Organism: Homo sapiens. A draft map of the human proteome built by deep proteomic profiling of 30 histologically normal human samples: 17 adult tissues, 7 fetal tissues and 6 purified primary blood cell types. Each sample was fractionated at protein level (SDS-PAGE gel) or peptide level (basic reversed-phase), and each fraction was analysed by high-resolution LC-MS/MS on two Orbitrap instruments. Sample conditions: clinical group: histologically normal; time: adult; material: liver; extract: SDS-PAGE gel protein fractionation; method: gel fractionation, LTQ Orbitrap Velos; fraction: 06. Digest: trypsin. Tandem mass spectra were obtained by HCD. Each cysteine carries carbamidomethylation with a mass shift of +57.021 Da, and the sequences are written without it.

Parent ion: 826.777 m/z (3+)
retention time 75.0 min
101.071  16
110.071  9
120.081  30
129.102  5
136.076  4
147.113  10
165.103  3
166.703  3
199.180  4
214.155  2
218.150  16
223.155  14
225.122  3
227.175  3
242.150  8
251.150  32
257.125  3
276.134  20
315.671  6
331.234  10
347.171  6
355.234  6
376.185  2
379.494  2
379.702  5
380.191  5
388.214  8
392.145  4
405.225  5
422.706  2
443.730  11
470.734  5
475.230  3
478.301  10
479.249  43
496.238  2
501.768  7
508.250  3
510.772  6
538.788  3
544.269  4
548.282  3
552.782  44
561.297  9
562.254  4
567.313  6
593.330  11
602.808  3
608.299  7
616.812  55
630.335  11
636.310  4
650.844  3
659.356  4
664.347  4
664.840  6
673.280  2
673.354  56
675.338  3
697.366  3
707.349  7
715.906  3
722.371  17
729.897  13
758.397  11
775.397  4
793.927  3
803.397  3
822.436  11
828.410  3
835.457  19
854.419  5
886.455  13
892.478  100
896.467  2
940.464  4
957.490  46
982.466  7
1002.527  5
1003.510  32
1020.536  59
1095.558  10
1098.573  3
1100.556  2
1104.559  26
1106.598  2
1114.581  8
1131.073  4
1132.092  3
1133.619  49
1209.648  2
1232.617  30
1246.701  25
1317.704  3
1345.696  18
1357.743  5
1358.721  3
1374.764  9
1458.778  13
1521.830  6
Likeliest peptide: HLPGPQQQAFQLLQGLEDFIAK (secure, 99%)
Monoisotopic mass: 2477.3067 Da
Taxon: Homo sapiens
Neutral mass: 2477.309 Da
Residues whose order the peaks leave open: H1-L2, P3-G4, P5-Q6
Annotated peaks:
- y1, 147.113
- y2, 218.150
- y3, 331.234
- y4, 478.301
- y5, 593.330
- y6, 722.371
- y7, 835.457
- y8, 892.478
- y9, 1020.536
- y9++, 510.772
- y10, 1133.619
- y10++, 567.313
- y11, 1246.701
- y12, 1374.764
- y13, 1521.830
- y20++, 1114.581
- b2, 251.150
- b4, 405.225
- b6, 630.335
- b6++, 315.671
- b7, 758.397
- b7++, 379.702
- b8, 886.455
- b8++, 443.730
- b9, 957.490
- b9++, 479.249
- b10, 1104.559
- b10++, 552.782
- b11, 1232.617
- b11++, 616.812
- b12, 1345.696
- b12++, 673.354
- b13, 1458.778
- b13++, 729.897
- b14++, 793.927
- b15++, 822.436
- y1-H2O, 129.102
- y9-H2O, 1002.527
- y9-NH3, 1003.510
- y9-H2O++, 501.768
- y12-NH3, 1357.743
- b9-NH3, 940.464
- b9-NH3++, 470.734
- b10-NH3++, 544.269
- b11-NH3++, 608.299
- b12-H2O++, 664.347
- b12-NH3++, 664.840
- a2, 223.155
- a12, 1317.704
- int LL-CO, 199.180
- int QL-CO, 214.155
- int LL, 227.175
- int QL, 242.150
- int QQ, 257.125
- int FQ, 276.134
- int QAF, 347.171
- int QLL, 355.234
- int DFI, 376.185
- int PGPQ, 380.191
- int EDF, 392.145
- int QQAF, 475.230
- int PGPQQ, 508.250
- int PGPQQQ, 636.310
- imm. Q, 101.071
- imm. H, 110.071
- imm. F, 120.081